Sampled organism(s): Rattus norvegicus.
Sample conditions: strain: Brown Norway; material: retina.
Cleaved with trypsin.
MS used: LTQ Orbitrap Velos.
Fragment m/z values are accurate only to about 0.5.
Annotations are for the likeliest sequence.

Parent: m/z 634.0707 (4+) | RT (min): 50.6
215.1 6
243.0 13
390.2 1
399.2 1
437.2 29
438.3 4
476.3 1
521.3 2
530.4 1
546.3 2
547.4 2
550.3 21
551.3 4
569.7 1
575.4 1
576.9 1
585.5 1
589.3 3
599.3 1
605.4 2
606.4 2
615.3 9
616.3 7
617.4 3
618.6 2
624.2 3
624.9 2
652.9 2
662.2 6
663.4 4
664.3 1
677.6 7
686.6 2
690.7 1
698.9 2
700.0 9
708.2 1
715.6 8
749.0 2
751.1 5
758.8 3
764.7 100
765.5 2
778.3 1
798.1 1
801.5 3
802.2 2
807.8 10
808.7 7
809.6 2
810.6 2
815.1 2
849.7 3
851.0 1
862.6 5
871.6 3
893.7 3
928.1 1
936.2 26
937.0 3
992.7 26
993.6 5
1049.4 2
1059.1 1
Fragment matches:
437.2 → y3
550.3 → y4
715.6 → y17(3+)
764.7 → y18(3+)
807.8 → y19(3+)
243.0 → b2
605.4 → b5
936.2 → b15(2+)
992.7 → b16(2+)
700.0 → b17(3+)
215.1 → a2
438.3 → y3 13C
551.3 → y4 13C
Candidate: IEFSKEQQEEFKEAFLLFDR - 99%
Calculated mass: 2532.2537 Da; Error: +0.0 ppm; Explained intensity: 66%; Bond coverage: 7 of 19; From protein: Myosin light chain 1/3, skeletal muscle isoform (Myl1, P02600); Protein positions: 40-59; Protein's organism: Rattus norvegicus